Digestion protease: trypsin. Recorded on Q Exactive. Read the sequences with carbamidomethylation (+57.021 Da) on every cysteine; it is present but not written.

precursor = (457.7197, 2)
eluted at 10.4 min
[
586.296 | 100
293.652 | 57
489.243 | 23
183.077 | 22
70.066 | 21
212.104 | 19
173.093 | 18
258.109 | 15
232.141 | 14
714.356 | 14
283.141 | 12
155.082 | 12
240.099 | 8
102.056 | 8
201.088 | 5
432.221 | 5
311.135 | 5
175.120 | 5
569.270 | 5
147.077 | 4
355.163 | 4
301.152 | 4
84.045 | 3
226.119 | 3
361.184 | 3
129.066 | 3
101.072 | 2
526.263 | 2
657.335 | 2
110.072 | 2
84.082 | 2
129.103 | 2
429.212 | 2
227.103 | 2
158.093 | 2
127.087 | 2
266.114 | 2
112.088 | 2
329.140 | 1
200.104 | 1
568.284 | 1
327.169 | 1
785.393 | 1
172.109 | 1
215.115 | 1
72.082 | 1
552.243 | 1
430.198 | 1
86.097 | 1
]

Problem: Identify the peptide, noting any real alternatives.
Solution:
1) EAGAPGAEGR (confidence 0.99)

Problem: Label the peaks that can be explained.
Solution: [(175.120, "y1 +R"), (232.141, "y2 +G"), (361.184, "y3 +E"), (432.221, "y4 +A"), (489.243, "y5 +G"), (586.296, "y6 +P"), (293.652, "y6²⁺"), (657.335, "y7 +A"), (714.356, "y8 +G"), (785.393, "y9 +A"), (201.088, "b2 +EA"), (258.109, "b3 +G"), (158.093, "y1-NH3"), (215.115, "y2-NH3"), (568.284, "y6-H2O"), (569.270, "y6-NH3"), (183.077, "b2-H2O"), (240.099, "b3-H2O"), (311.135, "b4-H2O"), (102.056, "a1"), (173.093, "a2"), (101.072, "internal AG-CO"), (127.087, "internal PG-CO"), (129.066, "internal AG"), (155.082, "internal PG"), (200.104, "internal AGA"), (226.119, "internal GAP"), (283.141, "internal GAPG"), (355.163, "internal PGAE"), (70.066, "immonium P"), (84.045, "immonium E-H2O"), (112.088, "immonium R-NH3")]

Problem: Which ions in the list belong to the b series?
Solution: b2 and b3.

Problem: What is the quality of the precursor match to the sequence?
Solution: -0.6 ppm, based on a calculated m/z of 457.7200.